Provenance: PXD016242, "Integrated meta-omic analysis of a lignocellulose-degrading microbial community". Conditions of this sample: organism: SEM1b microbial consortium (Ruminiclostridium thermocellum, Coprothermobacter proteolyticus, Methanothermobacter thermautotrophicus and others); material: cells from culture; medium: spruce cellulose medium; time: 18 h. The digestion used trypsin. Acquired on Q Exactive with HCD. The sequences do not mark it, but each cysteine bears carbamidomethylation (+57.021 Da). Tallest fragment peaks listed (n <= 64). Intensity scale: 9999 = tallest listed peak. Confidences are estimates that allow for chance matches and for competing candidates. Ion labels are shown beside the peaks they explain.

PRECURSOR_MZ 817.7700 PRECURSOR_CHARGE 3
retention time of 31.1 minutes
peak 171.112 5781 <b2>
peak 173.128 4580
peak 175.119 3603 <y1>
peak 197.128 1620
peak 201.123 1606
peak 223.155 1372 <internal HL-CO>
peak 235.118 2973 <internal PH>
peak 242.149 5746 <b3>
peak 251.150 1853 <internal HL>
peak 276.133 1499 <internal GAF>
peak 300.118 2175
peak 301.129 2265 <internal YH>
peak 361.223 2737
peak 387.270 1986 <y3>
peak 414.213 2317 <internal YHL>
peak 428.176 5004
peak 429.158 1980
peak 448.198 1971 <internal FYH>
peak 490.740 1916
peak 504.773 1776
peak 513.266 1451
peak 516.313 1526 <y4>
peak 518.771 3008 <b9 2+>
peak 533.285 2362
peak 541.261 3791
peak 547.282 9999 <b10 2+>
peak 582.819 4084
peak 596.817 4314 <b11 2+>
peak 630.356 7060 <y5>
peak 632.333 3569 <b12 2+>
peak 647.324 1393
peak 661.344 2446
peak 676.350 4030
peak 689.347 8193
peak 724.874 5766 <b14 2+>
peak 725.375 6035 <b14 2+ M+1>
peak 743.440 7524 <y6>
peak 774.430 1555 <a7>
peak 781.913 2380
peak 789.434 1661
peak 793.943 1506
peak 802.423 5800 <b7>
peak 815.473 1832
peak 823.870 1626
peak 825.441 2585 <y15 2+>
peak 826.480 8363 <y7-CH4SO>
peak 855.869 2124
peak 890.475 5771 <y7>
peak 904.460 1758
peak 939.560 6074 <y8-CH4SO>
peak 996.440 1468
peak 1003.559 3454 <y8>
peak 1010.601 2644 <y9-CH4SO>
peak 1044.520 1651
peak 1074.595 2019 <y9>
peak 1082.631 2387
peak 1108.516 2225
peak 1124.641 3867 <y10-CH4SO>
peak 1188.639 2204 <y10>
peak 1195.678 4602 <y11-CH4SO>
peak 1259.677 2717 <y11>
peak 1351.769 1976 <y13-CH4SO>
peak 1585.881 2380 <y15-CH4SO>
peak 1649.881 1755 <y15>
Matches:
  LGAFYHLPHGVANALM[+15.9949]INEVIR (prob. 0.99)
Molecular formula: C112H175N31O29S | Share of listed intensity explained: 66% | Organism: Acetivibrio thermocellus | Measured neutral mass: 2450.288 Da
Likely interfering peptide: TVPSDQIPDGWM[+15.9949]GM[+15.9949]DIGEETIK, 3+, precursor 817.70. Ions: b2 201.123, y6 676.350, y7 789.434, y8 904.460, y10 1108.516